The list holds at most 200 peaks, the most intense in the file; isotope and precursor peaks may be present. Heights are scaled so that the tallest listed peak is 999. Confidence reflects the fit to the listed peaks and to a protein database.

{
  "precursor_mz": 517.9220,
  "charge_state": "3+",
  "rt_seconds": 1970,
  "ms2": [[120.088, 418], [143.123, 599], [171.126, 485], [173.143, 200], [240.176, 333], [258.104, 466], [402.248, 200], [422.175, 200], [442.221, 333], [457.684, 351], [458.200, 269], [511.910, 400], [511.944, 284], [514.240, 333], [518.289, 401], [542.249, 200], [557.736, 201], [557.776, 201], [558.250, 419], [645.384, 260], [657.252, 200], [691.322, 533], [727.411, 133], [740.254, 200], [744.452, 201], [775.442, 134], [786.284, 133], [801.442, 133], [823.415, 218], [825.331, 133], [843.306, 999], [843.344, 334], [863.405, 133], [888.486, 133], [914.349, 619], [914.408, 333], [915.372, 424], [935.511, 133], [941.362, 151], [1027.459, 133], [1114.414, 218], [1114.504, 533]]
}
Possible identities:
#1 GLGPISLAGEDDHDR - almost certain
Modifications: none
Formula: C64H102N20O25
Error: +7.5 ppm
Matched intensity: 47%
Cleavages seen: 8 of 14
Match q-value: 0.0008
Interpreted peaks:
a2: 143.123
int AGE: 258.104
y7++: 422.175
y8++: 457.684
precursor-H2O+++: 511.910
y9++: 514.240
y4: 542.249
y10++: 557.736
y5: 657.252
y13++: 691.322
y6: 786.284
y7-H2O: 825.331
y7: 843.306
y8: 914.349
y9: 1027.459
y10: 1114.504

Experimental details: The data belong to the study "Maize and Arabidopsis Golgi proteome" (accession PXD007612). Species in the dataset: Arabidopsis thaliana and Zea mays. Proteolysis was carried out with trypsin. Acquisition instrument: TripleTOF 5600.